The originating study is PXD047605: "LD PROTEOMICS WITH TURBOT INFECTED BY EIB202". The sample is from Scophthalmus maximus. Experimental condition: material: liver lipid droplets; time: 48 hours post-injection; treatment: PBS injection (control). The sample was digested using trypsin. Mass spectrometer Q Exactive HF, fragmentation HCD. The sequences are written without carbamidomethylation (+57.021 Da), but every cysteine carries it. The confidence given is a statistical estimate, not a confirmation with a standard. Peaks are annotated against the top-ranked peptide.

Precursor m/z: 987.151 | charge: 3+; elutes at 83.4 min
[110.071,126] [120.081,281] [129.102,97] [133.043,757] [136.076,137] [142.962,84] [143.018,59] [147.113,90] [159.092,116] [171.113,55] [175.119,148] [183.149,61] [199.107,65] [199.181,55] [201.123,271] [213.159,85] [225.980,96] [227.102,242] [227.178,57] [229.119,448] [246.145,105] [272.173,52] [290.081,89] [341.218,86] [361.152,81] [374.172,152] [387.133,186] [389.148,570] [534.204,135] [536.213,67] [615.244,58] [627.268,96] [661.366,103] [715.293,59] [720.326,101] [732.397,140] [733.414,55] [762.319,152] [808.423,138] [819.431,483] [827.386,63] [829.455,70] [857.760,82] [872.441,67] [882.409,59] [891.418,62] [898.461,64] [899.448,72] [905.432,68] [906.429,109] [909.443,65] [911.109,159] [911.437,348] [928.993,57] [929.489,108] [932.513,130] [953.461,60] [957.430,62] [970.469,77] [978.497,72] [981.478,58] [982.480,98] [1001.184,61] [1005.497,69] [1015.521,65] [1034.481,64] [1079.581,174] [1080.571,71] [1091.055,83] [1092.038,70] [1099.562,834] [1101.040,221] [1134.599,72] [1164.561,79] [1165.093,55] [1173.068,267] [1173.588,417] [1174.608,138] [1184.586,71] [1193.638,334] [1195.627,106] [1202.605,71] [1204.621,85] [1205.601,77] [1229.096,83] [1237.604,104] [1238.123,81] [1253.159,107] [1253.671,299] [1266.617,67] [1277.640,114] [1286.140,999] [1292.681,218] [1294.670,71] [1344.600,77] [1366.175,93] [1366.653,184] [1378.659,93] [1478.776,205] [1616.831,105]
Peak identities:
- 110.071: imm(H)
- 120.081: imm(F)
- 133.043: imm(C(cam))
- 159.092: imm(W)
- 175.119: y1
- 199.107: int(PE-CO)
- 201.123: a2
- 227.102: int(PE)
- 229.119: b2
- 290.081: int(EC)
- 361.152: a3
- 374.172: int(PEF)
- 387.133: int(ECP)
- 389.148: b3
- 534.204: int(CPEF)
- 615.244: b5
- 661.366: y6
- 715.293: int(PEFPED)
- 732.397: y7
- 762.319: b6
- 808.423: y14^2+
- 819.431: y8
- 857.760: y22^3+
- 872.441: y15^2+
- 911.109: y23^3+
- 911.437: y23^3+ iso1
- 928.993: y16^2+
- 929.489: y16^2+ iso1
- 932.513: y9
- 981.478: parent-NH3^3+
- 1079.581: y10
- 1091.055: y19-NH3^2+
- 1099.562: y19^2+
- 1164.561: y20-NH3^2+
- 1173.068: y20^2+
- 1193.638: y11
- 1229.096: y21-NH3^2+
- 1237.604: y21^2+
- 1277.640: y22-NH3^2+
- 1286.140: y22^2+
- 1292.681: y12
- 1344.600: b11
- 1366.175: y23^2+
- 1478.776: y13
Candidate peptides: {"VECPEFPEDLQHWVNFISASSQALR": "fairly high"}
Modifications: only the fixed ones; Molecular formula: C132H195N35O41S; Theoretical neutral mass: 2958.3970 Da; Explained intensity: 65%; Cleavages seen: 17 of 24; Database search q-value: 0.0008; Precursor neutral mass: 2958.431 Da